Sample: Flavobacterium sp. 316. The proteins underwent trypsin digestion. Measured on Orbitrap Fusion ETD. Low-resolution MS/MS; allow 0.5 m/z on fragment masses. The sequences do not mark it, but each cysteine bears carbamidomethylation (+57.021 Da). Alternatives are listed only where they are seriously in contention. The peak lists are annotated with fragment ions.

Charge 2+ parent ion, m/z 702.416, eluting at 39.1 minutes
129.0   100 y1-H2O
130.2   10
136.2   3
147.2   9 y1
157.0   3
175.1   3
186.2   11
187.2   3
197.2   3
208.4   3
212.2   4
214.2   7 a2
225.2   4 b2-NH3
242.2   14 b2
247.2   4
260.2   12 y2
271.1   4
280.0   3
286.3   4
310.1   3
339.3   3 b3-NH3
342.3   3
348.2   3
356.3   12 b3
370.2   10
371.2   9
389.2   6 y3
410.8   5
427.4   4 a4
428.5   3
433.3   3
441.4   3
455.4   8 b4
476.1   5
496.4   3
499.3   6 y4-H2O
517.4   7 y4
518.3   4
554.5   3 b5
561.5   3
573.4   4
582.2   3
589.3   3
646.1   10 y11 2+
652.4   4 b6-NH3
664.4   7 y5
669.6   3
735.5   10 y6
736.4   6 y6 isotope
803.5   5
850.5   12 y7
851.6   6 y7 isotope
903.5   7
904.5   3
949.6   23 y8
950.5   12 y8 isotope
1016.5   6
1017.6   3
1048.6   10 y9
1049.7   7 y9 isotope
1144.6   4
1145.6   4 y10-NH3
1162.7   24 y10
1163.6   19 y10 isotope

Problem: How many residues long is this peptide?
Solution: Residue count: 12.

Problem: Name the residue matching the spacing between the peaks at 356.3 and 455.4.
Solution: The gap is 99.1, which matches valine (V), residue mass 99.1.

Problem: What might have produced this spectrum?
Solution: LKNVVDAFKELK [near certain, 99%]

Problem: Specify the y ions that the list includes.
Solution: y1, y2, y3, y4, y5, y6, y7, y8, y9, y10 and y11.

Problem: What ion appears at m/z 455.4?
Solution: Peak m/z 455.4 -> b4: the first 4 residues (LKNV), charge 1+.

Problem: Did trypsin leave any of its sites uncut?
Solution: 2, C-terminal to K2 and K9.